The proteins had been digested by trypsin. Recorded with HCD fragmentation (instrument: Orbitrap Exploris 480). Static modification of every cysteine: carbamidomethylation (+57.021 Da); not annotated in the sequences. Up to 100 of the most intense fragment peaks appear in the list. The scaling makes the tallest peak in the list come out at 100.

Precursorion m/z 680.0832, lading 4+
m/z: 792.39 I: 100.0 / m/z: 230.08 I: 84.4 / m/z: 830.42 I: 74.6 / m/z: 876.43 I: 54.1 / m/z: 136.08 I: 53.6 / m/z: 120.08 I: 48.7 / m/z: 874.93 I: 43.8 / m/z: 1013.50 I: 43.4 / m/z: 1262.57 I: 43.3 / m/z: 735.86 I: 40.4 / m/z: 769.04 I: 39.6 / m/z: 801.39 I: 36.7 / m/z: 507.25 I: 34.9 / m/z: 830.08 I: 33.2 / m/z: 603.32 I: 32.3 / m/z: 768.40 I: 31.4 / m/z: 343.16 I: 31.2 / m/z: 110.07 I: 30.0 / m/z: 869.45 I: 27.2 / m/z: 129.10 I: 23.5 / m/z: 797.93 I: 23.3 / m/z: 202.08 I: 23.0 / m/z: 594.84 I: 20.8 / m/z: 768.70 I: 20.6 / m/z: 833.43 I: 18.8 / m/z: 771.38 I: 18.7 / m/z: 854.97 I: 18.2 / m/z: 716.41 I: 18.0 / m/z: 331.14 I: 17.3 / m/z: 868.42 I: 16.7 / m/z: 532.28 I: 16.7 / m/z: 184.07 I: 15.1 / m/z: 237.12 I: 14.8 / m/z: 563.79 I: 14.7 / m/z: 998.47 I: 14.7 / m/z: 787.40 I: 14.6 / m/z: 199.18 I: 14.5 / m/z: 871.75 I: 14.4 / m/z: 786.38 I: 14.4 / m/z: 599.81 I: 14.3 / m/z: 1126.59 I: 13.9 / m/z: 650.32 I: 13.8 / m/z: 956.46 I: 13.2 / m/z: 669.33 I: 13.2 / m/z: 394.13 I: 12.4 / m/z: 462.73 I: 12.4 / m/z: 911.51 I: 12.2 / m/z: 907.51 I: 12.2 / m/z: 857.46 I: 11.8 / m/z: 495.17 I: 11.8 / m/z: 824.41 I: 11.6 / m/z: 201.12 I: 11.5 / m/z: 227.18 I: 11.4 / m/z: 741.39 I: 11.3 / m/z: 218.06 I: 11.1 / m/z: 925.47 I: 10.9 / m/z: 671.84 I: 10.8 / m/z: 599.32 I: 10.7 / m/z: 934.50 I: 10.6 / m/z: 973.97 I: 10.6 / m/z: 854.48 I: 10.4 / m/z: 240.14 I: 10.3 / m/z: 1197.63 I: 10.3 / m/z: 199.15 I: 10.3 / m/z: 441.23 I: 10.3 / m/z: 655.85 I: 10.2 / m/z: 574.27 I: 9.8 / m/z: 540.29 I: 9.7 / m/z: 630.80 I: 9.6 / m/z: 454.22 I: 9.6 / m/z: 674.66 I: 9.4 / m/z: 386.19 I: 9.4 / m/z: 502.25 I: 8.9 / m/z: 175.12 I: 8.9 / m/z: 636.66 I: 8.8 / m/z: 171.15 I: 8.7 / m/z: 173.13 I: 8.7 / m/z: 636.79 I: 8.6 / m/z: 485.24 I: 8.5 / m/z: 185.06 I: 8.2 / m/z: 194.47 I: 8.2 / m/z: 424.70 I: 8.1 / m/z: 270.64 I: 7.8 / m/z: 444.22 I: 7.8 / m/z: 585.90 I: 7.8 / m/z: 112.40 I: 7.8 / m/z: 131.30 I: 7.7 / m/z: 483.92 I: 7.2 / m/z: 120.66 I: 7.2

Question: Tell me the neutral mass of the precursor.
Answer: Using (m/z − 1.00728) × 4, the mass is 2716.304 Da.

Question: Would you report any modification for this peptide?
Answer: No modifications to list.

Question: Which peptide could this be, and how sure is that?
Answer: NDLASRNPTFMCLALHCIANVGSR, 99%

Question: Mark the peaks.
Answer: imm H = 110.07 | imm F = 120.08 | y1 = 175.12 | a2 = 202.08 | b2 = 230.08 | b3 = 343.16 | b7(2+) = 386.19 | b9(2+) = 485.24 | y9(2+) = 507.25 | y5 = 532.28 | y10(2+) = 563.79 | y11(2+) = 599.32 | y6 = 603.32 | y12(2+) = 655.85 | y7 = 716.41 | y13(2+) = 735.86 | y20(3+) = 768.70 | y20(3+) M+1 = 769.04 | b7 = 771.38 | y21(3+) = 792.39 | y14(2+) = 801.39 | y22(3+) = 830.08 | y22(3+) M+1 = 830.42 | b8 = 868.42 | y15(2+) = 874.93 | y8 = 876.43 | y16(2+) = 925.47 | y17(2+) = 973.97 | y9 = 1013.50 | y10 = 1126.59 | y11 = 1197.63

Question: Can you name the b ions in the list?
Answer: b2, b3, b7, b8 and b9.